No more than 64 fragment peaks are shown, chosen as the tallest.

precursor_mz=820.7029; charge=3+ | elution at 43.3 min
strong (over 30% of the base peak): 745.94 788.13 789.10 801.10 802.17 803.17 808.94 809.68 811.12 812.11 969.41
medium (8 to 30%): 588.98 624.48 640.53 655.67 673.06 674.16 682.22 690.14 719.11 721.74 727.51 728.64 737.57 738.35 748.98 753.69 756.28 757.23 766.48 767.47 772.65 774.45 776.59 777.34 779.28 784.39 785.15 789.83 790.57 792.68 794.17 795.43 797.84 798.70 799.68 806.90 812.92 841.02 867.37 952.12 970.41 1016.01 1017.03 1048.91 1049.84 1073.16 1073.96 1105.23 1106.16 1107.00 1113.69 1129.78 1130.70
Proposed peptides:
#1 SNLNNQKGYLDNEGANSNYESK at M+1 (0.60)
#2 SN[Deamidated]LNNQKGYLDNEGANSNYESK (0.10)
#3 SNLN[Deamidated]NQKGYLDNEGANSNYESK (0.05)
#4 SNLNNQKGYLDNEGAN[Deamidated]SNYESK (0.05)
#5 anything else (0.20)
What each peak is for the first candidate: 624.48 is b(11)^2+; 727.51 is y(6); 745.94 is b(13)^2+; 774.45 is b(14)^2+; 801.10 is b(15)-H2O^2+; 802.17 is y(14)^2+; 809.68 is b(15)^2+; 969.41 is y(9); 970.41 is y(9) M+1; 1016.01 is y(18)^2+; 1073.16 is y(19)^2+; 1113.69 is b(20)^2+; 1129.78 is y(20)^2+

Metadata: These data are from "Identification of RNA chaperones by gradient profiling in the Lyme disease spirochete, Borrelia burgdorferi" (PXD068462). Organism of origin: Borreliella burgdorferi. Recorded for this sample: run type: fraction series; strain: B31-5A4; material: cell lysate; medium: BSK-II medium; extract: glycerol gradient 10-40% fraction; fraction: fraction 4. The enzyme used for digestion was trypsin. Setup: LTQ Orbitrap Velos, CID. Fragment m/z values are accurate only to about 0.5.